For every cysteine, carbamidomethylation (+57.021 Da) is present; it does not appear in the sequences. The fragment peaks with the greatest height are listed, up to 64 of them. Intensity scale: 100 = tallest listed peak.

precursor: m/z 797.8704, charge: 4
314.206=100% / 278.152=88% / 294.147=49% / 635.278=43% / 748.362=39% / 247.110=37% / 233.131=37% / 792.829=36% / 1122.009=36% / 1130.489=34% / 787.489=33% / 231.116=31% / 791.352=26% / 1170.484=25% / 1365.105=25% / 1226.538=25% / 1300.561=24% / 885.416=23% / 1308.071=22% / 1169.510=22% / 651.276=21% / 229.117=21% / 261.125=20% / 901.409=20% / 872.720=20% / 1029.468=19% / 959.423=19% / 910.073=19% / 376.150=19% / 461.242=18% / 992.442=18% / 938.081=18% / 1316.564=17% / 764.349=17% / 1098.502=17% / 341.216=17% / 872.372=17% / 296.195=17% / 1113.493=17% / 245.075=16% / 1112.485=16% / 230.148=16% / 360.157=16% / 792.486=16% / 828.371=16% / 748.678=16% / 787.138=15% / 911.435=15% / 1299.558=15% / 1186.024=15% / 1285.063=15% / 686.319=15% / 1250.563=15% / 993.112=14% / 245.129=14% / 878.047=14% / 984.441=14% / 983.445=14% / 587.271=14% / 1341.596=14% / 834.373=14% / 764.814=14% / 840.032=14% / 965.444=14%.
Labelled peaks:
* 278.15 = y2
* 261.13 = y4^2
* 635.28 = y5
* 748.36 = y6
* 885.42 = y7
* 1130.49 = y9
* 1316.56 = y11
* 686.32 = y17^3
* 1122.01 = y19^2
* 1186.02 = y20^2
* 1250.56 = y21^2
* 1308.07 = y22^2
* 872.37 = y22^3
* 910.07 = y23^3
* 314.21 = b3
* 461.24 = b4
* 376.15 = y3-17
* 1112.49 = y9-18
* 1113.49 = y9-17
* 1169.51 = y10-18
* 1170.48 = y10-17
* 1299.56 = y11-17
* 296.20 = b3-18
* 229.12 = int. LD
* 245.08 = int. DE
* 247.11 = int. VM[Oxidation]
* 1300.56 = y11-17+i
Assignment: TLVM[Oxidation]LDEQGEQLDRVEEGMNHINQDMK [confident, 99%]
Modifications: oxidation on M4 | Elemental formula: C130H214N38O49S3 | Precursor mass error: -1.9 ppm | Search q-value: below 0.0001 | Residues the ladder does not order: T1-V3, G9-E10, Q11-E16, E17-G18, M19-N20, Q24-D25, M26-K27

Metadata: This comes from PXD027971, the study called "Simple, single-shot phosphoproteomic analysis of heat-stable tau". Organisms in this study: Macaca mulatta and Rattus norvegicus. Cleavage enzyme: trypsin. The mass spectrometer was Q Exactive.